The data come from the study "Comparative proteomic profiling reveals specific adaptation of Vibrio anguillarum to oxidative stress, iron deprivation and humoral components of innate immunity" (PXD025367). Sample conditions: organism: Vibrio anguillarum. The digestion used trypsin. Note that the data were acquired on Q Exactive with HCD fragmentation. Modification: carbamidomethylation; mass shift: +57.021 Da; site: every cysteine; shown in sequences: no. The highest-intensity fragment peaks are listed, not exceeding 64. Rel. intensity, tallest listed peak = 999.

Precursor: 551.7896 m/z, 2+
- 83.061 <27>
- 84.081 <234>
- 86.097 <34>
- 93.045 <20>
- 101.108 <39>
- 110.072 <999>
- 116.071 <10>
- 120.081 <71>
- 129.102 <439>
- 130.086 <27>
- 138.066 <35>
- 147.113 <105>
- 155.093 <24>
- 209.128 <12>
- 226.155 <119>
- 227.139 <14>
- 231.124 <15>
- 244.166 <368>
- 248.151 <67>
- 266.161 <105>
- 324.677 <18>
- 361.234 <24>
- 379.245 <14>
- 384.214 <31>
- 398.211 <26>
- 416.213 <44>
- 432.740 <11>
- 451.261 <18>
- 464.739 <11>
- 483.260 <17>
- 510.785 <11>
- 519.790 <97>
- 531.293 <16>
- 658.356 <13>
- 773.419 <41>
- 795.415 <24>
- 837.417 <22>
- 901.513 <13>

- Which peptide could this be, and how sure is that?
  * HKLEM(+15.99)GFPK (prob. 99%)

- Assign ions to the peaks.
  imm H at 110.072 | y1-H2O at 129.102 | y2 at 244.166 | imm K-NH3 at 84.081 | y2-H2O at 226.155 | y1 at 147.113 | b2 at 266.161 | parent-CH4SO²⁺ at 519.790 | imm F at 120.081 | b2-H2O at 248.151 | y7-CH4SO at 773.419 | imm K at 101.108 | imm L/I at 86.097 | y1-NH3 at 130.086 | b3-H2O at 361.234 | b7-CH4SO at 795.415 | y7 at 837.417 | y8-CH4SO²⁺ at 451.261 | y8²⁺ at 483.260 | y5-CH4SO at 531.293 | b3 at 379.245 | y2-NH3 at 227.139 | y8-CH4SO at 901.513